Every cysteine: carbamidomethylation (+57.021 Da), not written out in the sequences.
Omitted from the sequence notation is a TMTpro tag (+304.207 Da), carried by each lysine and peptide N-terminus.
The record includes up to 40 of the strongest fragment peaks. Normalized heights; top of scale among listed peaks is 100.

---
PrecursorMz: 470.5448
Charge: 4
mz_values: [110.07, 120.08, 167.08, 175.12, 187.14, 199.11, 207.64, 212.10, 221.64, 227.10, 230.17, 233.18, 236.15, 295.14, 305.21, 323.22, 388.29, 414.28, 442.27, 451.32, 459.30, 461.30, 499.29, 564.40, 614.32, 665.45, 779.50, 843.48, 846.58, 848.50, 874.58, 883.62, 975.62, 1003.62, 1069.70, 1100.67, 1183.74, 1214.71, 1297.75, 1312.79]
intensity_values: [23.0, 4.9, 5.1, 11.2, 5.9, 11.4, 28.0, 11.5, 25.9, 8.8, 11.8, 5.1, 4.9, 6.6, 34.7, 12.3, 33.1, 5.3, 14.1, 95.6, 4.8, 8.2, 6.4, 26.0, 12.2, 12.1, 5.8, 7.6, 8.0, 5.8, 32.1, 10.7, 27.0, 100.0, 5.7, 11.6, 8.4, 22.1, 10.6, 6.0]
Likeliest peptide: HKEPNTLK (high)
Modified residues: only the fixed ones
Calculated monoisotopic mass: 1878.1509 Da
Intensity explained: 70%
Backbone bonds with an ion: 7 of 7
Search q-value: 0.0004
From protein: Vacuolar protein sorting-associated protein 16 homolog (VPS16, A0A9F5IXL9)
Location: 597-604
Ion assignments: [(1003.62, "b3"), (451.32, "y1"), (305.21, "cleaved tag"), (874.58, "b2"), (975.62, "a3"), (564.40, "y2"), (221.64, "b1^2"), (110.07, "immonium H"), (1214.71, "b5"), (442.27, "b1"), (665.45, "y3"), (1100.67, "b4"), (212.10, "int(PN)"), (199.11, "int(EP-CO)"), (1297.75, "b6-H2O"), (227.10, "int(EP)"), (846.58, "a2"), (779.50, "y4"), (414.28, "a1")]

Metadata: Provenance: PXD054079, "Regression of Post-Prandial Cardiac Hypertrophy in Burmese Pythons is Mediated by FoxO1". Organism(s): Python bivittatus. Sample details: material: heart ventricle tissue; mixed: pooled feeding timepoints (TMT multiplex). The protease here was trypsin. The spectra were recorded on Q Exactive HF-X. Where isotope peaks gave a fragment's charge, it was converted to its singly charged m/z.